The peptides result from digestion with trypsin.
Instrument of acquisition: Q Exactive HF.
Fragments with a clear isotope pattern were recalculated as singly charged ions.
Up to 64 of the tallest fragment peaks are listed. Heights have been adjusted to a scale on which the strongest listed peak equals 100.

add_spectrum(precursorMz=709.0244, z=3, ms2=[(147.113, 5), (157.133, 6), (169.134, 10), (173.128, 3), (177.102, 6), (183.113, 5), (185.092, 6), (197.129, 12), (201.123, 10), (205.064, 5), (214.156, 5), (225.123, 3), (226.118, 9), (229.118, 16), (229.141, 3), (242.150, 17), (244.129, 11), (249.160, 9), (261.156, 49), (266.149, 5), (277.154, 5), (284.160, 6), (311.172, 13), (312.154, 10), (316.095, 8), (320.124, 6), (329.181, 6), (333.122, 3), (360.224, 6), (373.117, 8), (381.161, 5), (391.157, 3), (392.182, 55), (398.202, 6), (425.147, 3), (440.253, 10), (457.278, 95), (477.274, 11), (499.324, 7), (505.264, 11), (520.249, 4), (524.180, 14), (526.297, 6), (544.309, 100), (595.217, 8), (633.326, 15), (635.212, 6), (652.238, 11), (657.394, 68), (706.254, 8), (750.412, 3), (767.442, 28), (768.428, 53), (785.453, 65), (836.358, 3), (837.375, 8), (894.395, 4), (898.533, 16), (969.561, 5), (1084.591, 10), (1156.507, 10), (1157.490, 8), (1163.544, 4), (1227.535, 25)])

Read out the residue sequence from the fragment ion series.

Precursor (3+) at m/z 709.0244: neutral mass 2124.051 Da.

The y series goes from the C-terminus, and its starting value is water plus a proton (19.018):
y1 147.113: +128.095 = K
y2 261.156: +114.043 = N
y3 360.224: +99.068 = V
y4 457.278: +97.054 = P
y5 544.309: +87.031 = S
y6 657.394: +113.085 = L/I
y7 785.453: +128.059 = Q
y8 898.533: +113.080 = L/I
y9 969.561: +71.028 = A
y10 1084.591: +115.030 = D
Delta (MH+ - last y): 1040.47 = a stretch of undetermined residues

Reading from the N-terminal end, the b series starts at a proton (1.007):
b2 229.118: +228.111 = a gap that may be D + L/I, or E + V, or M + P (this step gives no order)
b3 392.182: +163.064 = Y
b4 505.264: +113.082 = L/I
b5 633.326: +128.062 = Q
b7 837.375: +204.049 = a gap that may be G + M(+15.99) (this step gives no order)
b8 894.395: +57.020 = G
b10 1156.507: +262.112 = a gap that may be D + F, or V + Y (this step gives no order)
b11 1227.535: +71.028 = A

Between the cleavages of b 894.395 and y 1084.591, by the precursor mass: 147.08 = F

These steps get as far as [gap 228.111]YLQ[gap 204.049]GFDALQLSPVNK, leaving the gaps open. L is written for L/I.

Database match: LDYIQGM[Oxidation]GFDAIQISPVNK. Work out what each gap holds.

The gap of 228.111 is LD, calculated 228.111.
The gap of 204.049 is GM[Oxidation], calculated 204.057.
The peptide's calculated mass is 2124.056 Da.

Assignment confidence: 99%
Annotated peaks:
544.309 y5
457.278 y4
657.394 y6
785.453 y7
392.182 b3
768.428 y7-NH3
261.156 y2
767.442 y7-H2O
1227.535 b11
242.150 internal IQ
229.118 b2
898.533 y8
633.326 b5
311.172 internal PVN
197.129 internal PV
505.264 b4
244.129 y2-NH3
477.274 a4
201.123 a2
169.134 internal PV-CO
440.253 y4-NH3
1084.591 y10
1156.507 b10
249.160 internal YI-CO
837.375 b7
329.181 internal QIS
185.092 internal SP
526.297 y5-H2O
284.160 internal SPV
320.124 internal GFD
398.202 internal SPVN
360.224 y3
266.149 internal SPV-H2O
214.156 internal IQ-CO
277.154 internal YI
147.113 y1
969.561 y9
205.064 internal GM[Oxidation]
894.395 b8
229.141 y4(2+)
333.122 internal QGM[Oxidation]